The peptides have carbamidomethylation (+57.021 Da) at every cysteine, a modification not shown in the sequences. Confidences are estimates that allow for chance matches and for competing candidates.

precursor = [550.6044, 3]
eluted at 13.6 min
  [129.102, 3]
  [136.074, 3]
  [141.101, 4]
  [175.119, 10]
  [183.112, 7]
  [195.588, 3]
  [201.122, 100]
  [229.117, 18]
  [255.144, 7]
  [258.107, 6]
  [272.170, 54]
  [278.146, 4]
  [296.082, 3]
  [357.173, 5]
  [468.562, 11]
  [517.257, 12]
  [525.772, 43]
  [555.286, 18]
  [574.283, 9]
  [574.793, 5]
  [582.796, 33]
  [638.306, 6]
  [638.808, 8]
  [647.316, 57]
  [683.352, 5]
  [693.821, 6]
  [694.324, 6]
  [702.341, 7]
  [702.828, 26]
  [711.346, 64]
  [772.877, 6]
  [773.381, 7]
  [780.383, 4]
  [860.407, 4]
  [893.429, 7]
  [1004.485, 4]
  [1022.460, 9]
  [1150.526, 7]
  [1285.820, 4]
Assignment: DLQENPNRQPGEPR, probability 0.99
PTMs: none
Elemental formula: C67H108N24O25
Calculated monoisotopic mass: 1648.7917 Da
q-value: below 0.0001
Species: Caenorhabditis elegans
Ions assigned: 175.119 (y_1), 201.122 (a_2), 229.117 (b_2), 255.144 (y_2-NH3), 258.107 (internal QE), 272.170 (y_2), 278.146 (y_5++), 357.173 (b_3), 517.257 (y_9-NH3++), 525.772 (y_9++), 555.286 (y_5), 574.283 (y_10-NH3++), 582.796 (y_10++), 638.306 (y_11-H2O++), 638.808 (y_11-NH3++), 647.316 (y_11++), 683.352 (y_6), 702.341 (y_12-H2O++), 702.828 (y_12-NH3++), 711.346 (y_12++)

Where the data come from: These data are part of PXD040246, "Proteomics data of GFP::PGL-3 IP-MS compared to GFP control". Sample source (organism): Caenorhabditis elegans. Experimental condition: material: embryos; treatment: heat stress (26 °C); extract: GFP-Trap immunoprecipitation. Protease: trypsin. Acquired on Orbitrap Exploris 480 with HCD.